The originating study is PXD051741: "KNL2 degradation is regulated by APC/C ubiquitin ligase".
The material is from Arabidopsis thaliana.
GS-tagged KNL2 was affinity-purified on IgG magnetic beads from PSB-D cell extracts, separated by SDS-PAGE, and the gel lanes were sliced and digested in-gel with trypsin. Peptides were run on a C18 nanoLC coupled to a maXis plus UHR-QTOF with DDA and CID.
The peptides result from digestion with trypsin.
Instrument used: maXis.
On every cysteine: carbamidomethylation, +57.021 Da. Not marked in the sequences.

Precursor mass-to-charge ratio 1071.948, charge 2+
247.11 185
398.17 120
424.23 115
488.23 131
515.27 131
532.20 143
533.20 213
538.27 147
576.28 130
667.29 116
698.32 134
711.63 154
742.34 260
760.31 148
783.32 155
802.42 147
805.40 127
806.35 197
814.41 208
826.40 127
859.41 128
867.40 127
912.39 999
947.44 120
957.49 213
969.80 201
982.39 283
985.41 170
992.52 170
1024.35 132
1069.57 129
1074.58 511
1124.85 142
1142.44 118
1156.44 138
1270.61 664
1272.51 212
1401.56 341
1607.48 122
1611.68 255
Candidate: DGFPDPIEGMDSCWDVFR
Match probability: 0.60
Next best: none
Measured neutral mass: 2141.881 Da
Ion assignments: 912.39 (y15++); 1401.56 (y11+); 742.34 (b7+); 1611.68 (y13+); 1272.51 (y10+); 806.35 (y13++); 532.20 (b5+); 1156.44 (b11-H2O+)